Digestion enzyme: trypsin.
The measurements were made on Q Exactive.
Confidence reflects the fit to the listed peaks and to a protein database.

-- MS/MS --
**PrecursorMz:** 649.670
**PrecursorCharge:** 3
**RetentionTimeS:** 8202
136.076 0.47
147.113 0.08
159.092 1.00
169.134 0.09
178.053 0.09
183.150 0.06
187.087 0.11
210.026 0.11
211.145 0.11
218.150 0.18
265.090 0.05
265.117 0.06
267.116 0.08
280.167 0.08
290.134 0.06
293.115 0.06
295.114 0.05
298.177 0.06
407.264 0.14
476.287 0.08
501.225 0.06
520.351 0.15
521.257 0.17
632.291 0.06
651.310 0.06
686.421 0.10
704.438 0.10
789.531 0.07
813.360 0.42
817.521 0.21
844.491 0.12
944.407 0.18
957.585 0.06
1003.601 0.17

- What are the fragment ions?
  147.113 is y1 +K, 218.150 is y2 +A, 521.257 is y5 +STD, 813.360 is y7 +YE, 944.407 is y8 +M, 211.145 is b2 +IP, 520.351 is b5 +LPV, 704.438 is b7 +PS, 817.521 is b8 +I, 1003.601 is b9 +W, 632.291 is y6-18, 686.421 is b7-18, 183.150 is a2, 789.531 is a8, 265.117 is internal YE-28, 267.116 is internal MY-28, 280.167 is internal PSI-18, 293.115 is internal YE, 295.114 is internal MY, 298.177 is internal PSI, 407.264 is internal PLPV, 136.076 is immonium Y, 159.092 is immonium W

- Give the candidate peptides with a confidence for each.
  - IPLPVPSIWMYESTDAK | 99%

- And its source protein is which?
  Uncharacterized protein (LtaPh_2209500, A0A640KGX4, Leishmania tarentolae), residues 250 to 266.

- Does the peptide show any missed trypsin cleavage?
  There are none.

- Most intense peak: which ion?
  m/z: 159.092 | Ion: immonium W | Description: the immonium ion of tryptophan

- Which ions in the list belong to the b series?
  b2, b5, b7, b8 and b9.